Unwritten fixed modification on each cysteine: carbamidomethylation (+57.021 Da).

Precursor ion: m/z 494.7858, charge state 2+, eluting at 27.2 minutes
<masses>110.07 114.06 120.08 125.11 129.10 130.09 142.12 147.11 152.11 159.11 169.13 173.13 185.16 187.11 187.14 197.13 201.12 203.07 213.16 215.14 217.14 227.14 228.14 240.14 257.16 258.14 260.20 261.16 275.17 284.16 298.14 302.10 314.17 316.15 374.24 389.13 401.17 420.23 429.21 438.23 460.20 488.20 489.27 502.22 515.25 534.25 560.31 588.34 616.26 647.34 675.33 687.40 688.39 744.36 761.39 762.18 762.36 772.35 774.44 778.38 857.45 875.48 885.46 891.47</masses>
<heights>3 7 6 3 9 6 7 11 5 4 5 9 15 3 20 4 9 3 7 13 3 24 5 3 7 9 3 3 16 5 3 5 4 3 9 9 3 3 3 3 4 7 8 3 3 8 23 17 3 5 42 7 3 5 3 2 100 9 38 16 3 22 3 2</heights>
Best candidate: LTSVAQELK (0.90)
PTMs: none
Precursor mass error: -3.0 ppm
Intensity explained: 28%
Bond coverage: 6 of 8
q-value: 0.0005
Taxon: Mus musculus
Precursor neutral mass: 987.557 Da
Ion assignments: 129.10: y1-H2O, 130.09: y1-NH3, 147.11: y1, 187.14: a2, 197.13: b2-H2O, 215.14: b2, 240.14: SVA-H2O internal, 258.14: SVA internal, 260.20: y2, 284.16: b3-H2O, 588.34: y5, 687.40: y6, 774.44: y7, 875.48: y8

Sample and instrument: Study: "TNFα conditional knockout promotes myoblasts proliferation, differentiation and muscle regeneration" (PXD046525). The sample was prepared from Mus musculus. Sample details: material: primary myoblasts; genotype: floxed control (Tnf flox); time: 2 days differentiation; extract: cytoplasmic protein fraction. The protease here was trypsin. Peptides were fragmented with HCD and the spectra were recorded on Orbitrap Exploris 480.